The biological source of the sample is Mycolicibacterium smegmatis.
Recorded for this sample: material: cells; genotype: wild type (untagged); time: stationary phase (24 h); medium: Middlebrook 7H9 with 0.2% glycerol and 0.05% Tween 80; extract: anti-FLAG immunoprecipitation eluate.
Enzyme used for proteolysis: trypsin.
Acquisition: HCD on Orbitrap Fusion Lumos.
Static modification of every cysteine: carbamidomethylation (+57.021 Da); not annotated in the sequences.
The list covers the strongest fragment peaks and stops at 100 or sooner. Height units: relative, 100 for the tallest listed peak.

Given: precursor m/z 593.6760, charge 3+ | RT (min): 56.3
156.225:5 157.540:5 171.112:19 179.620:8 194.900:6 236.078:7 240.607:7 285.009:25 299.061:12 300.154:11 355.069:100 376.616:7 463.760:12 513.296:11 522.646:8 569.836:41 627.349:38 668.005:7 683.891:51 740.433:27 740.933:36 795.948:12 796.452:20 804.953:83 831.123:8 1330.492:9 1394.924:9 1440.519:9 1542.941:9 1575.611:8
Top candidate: AVELLDLVGIAQPERR (0.90)
Elemental formula: C78H135N23O24
Calculated mass: 1778.0050 Da
Precursor error: +0.6 ppm
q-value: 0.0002
Organism: Mycolicibacterium smegmatis
Precursor neutral mass: 1778.006 Da
Identified fragments: b2 = 171.11; b3 = 300.15; y8²⁺ = 463.76; y9²⁺ = 513.30; y10²⁺ = 569.84; y11²⁺ = 627.35; y12²⁺ = 683.89; y13²⁺ = 740.43; y13²⁺ isotope = 740.93; y14-H2O²⁺ = 795.95; y14-H2O²⁺ isotope = 796.45; y14²⁺ = 804.95